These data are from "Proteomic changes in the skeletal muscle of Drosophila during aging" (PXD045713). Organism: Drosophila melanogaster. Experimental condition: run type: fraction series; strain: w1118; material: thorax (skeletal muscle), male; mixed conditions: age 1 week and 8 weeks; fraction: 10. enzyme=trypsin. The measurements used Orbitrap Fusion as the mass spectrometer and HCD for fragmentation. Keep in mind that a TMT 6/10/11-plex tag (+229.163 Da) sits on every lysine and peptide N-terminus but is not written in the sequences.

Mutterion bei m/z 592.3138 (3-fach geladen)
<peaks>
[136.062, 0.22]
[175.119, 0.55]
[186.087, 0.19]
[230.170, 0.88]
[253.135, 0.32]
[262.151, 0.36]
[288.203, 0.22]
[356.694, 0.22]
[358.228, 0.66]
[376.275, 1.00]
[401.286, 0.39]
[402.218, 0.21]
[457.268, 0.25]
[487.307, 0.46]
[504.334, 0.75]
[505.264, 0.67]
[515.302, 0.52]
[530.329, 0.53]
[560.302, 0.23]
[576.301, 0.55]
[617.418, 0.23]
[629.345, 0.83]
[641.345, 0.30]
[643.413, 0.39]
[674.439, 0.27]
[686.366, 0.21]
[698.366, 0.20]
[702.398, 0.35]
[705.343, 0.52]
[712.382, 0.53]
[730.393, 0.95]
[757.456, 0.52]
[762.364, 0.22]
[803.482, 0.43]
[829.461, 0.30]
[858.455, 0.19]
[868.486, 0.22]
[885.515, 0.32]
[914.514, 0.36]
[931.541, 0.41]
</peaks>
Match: QM[Oxidation]AEGQQNLELIR
Probability correct: 0.99
PTMs: oxidation on M2 | Cleavages seen: 12 of 12 | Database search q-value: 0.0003 | Order taken from the database: none
Fragment annotation:
y1 175.119
intact tag 230.170
y2 288.203
b1 358.228
y3 401.286
b2 505.264
y4 530.329
b3 576.301
b4-CH4SO 641.345
y5 643.413
b5-CH4SO 698.366
b4 705.343
y6 757.456
b5 762.364
y7-NH3 868.486
y7 885.515